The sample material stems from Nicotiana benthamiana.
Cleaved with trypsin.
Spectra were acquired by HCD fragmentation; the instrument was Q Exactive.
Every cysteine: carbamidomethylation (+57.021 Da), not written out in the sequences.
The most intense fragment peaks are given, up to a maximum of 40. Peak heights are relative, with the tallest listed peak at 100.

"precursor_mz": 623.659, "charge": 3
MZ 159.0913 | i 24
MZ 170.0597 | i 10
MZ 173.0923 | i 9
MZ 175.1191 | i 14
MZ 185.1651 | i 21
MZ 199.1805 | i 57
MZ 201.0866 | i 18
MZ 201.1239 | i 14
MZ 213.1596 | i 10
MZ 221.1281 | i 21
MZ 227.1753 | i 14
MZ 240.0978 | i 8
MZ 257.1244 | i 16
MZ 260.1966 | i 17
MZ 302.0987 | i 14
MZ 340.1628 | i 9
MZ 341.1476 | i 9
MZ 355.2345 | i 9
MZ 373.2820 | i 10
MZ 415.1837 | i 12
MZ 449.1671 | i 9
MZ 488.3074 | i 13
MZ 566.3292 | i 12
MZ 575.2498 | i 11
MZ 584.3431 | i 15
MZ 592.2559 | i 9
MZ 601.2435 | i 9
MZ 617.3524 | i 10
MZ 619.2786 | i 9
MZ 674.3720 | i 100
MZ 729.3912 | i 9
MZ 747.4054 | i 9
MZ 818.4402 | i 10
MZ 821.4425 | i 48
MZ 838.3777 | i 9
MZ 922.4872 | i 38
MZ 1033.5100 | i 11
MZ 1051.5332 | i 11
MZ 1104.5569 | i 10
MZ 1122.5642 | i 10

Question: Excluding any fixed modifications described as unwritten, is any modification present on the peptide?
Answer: Modifications to report: none.

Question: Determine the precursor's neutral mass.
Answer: From (m/z − 1.00728) × 3 we get 1867.955 Da.

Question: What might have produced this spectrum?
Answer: LIQQTYAETFGEDLLK, probability 99%

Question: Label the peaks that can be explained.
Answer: internal AE-CO at 173.0923; a2+ at 199.1805; internal AE at 201.0866; b2+ at 227.1753; internal QQ at 257.1244; y2+ at 260.1966; internal GED at 302.0987; b3+ at 355.2345; y3+ at 373.2820; internal GEDL at 415.1837; internal FGED at 449.1671; y4+ at 488.3074; b5-H2O+ at 566.3292; b5+ at 584.3431; y5+ at 617.3524; y6+ at 674.3720; b6-H2O+ at 729.3912; b6+ at 747.4054; b7+ at 818.4402; y7+ at 821.4425; y8+ at 922.4872; y9-H2O+ at 1033.5100; y9+ at 1051.5332; y10-H2O+ at 1104.5569; y10+ at 1122.5642

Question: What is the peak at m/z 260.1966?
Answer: m/z 260.1966 = y2+; the last 2 residues (LK), charge 1+.

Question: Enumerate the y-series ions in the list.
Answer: y2, y3, y4, y5, y6, y7, y8, y9 and y10.

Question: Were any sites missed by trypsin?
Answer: Zero missed sites.